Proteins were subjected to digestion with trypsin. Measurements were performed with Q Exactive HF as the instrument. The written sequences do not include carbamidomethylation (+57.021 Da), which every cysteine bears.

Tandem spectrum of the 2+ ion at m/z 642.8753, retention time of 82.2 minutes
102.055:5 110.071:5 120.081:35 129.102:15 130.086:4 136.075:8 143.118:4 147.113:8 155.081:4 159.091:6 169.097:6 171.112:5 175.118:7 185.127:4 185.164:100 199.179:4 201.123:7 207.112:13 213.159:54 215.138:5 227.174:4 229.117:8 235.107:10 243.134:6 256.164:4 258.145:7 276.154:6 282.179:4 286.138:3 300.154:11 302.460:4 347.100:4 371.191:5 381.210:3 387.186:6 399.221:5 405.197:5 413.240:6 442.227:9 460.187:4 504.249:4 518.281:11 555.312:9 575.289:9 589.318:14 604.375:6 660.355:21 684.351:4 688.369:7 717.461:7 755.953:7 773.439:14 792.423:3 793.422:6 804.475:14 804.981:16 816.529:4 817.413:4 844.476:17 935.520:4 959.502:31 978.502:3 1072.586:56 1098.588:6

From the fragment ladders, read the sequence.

The precursor appears at m/z 642.8753 with charge 2+; its neutral mass is 1283.736 Da.

Start at 19.018 (water plus a proton) and follow the y series from the C-terminus:
y1 147.113: +128.095 = K
y2 276.154: +129.041 = E
y3 405.197: +129.043 = E
y4 518.281: +113.084 = L/I
y5 589.318: +71.037 = A
y6 660.355: +71.037 = A
y7 773.439: +113.084 = L/I
y8 844.476: +71.037 = A
y9 959.502: +115.026 = D
y10 1072.586: +113.084 = L/I
Last y ion to whole peptide (MH+): 212.16 = a gap consistent with L/I + V

Sequence with mass gaps: (212.16 Da)LDALAALEEK. Leu and Ile weigh the same, so both are written L.

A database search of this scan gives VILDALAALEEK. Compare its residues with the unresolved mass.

Gap 212.16 -> VI (212.152)
Total: 1283.734 Da calculated, 1283.736 Da from the precursor.

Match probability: 99%
Fragment matches:
* 102.055 = immonium E
* 129.102 = y1-H2O
* 130.086 = y1-NH3
* 147.113 = y1
* 185.127 = int. AL
* 185.164 = a2
* 199.179 = int. IL-CO
* 201.123 = int. LD-CO
* 213.159 = b2
* 215.138 = int. LE-CO
* 227.174 = int. IL
* 229.117 = int. LD
* 243.134 = int. LE
* 256.164 = int. ALA
* 258.145 = y2-H2O
* 276.154 = y2
* 300.154 = int. LDA
* 371.191 = int. DALA
* 387.186 = y3-H2O
* 405.197 = y3
* 413.240 = int. ILDA
* 518.281 = y4
* 589.318 = y5
* 660.355 = y6
* 773.439 = y7
* 844.476 = y8
* 959.502 = y9
* 1072.586 = y10